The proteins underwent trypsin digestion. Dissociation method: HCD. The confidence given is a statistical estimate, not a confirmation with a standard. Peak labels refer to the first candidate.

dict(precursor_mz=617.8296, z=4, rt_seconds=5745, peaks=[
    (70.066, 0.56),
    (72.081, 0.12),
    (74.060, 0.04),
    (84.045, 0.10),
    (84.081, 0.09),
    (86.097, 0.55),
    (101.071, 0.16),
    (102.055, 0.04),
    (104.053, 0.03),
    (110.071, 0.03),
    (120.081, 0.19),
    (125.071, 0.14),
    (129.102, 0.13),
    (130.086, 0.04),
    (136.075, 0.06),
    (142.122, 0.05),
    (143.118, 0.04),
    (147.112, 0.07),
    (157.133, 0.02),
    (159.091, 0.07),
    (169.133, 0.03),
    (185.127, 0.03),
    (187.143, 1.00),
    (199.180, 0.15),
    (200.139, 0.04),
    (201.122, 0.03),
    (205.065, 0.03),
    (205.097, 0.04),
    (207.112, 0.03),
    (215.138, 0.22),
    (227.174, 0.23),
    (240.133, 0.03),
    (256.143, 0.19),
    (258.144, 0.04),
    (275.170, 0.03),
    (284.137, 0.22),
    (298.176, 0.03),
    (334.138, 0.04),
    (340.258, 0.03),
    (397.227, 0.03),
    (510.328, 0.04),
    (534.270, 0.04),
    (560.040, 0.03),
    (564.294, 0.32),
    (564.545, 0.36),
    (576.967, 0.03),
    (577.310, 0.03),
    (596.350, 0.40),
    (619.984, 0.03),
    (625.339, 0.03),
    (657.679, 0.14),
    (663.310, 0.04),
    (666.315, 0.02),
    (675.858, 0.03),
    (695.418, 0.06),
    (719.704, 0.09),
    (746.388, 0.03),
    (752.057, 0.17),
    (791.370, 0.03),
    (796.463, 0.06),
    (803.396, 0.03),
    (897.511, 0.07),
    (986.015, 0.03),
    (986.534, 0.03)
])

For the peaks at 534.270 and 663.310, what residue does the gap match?
The spacing of 129.040 matches glutamate (E), whose residue mass is 129.043.

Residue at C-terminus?
Lysine, written K.

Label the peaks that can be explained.
- 70.066: immonium P
- 72.081: immonium V
- 74.060: y1^2+
- 84.045: immonium E-H2O
- 84.081: immonium K-NH3
- 86.097: immonium L/I
- 101.071: immonium Q
- 102.055: immonium E
- 104.053: immonium M
- 129.102: y1-H2O
- 130.086: y1-NH3
- 147.112: y1
- 159.091: immonium W
- 187.143: a2
- 215.138: b2
- 256.143: PW-CO internal
- 258.144: y2-NH3
- 275.170: y2
- 284.137: PW internal
- 534.270: y4
- 564.294: y18^4+
- 564.545: y18^4+ iso1
- 576.967: y14^3+
- 619.984: y15^3+
- 657.679: y16^3+
- 663.310: y5
- 719.704: y17^3+
- 752.057: y18^3+
- 791.370: y6
- 986.015: y16^2+

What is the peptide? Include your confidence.
TIPWLEDRVPQKTIQEMQQK
Conf.: confident